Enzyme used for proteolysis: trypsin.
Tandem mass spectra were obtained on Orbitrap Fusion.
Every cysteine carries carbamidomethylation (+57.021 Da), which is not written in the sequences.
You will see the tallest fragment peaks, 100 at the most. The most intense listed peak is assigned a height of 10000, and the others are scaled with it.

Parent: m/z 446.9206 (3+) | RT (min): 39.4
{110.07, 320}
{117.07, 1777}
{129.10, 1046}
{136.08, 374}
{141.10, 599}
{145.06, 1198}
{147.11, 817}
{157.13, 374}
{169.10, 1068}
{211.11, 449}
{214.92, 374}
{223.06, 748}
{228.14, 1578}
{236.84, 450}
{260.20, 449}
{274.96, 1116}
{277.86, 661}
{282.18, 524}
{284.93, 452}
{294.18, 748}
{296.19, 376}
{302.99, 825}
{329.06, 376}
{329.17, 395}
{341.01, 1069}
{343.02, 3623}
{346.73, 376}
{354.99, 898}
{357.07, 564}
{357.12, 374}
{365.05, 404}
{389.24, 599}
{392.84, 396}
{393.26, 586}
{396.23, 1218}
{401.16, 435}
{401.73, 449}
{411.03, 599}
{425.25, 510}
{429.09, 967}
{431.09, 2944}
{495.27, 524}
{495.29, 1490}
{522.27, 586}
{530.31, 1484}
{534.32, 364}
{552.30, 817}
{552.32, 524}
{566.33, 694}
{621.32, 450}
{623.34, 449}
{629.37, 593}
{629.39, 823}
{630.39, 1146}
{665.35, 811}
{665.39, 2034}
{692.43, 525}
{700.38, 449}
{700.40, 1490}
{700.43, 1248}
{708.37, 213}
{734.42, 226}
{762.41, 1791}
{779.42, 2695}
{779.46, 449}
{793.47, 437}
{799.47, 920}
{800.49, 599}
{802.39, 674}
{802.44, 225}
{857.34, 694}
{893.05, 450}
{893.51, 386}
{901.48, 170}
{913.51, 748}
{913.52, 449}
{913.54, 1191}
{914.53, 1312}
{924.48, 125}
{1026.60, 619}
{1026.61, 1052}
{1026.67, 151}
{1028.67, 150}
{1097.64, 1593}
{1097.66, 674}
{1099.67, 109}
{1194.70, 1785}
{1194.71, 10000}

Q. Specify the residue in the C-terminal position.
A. Lysine, symbol K.

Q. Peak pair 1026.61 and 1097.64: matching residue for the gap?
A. The gap comes to 71.03. The residue that fits is alanine (A), residue mass 71.04.

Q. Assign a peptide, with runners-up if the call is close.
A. GSPAINVAVHVFK
Confidence: 99%

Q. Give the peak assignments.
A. {"Imm-H": 110.07, "a2": 117.07, "y1-H2O": 129.10, "b2": 145.06, "y1": 147.11, "y2": 294.18, "y3": 393.26, "b6-H2O": 522.27, "y4": 530.31, "y5": 629.37, "y6": 700.40, "y7": 799.47, "y8": 913.52, "y9": 1026.61, "y10": 1097.64, "y11": 1194.70}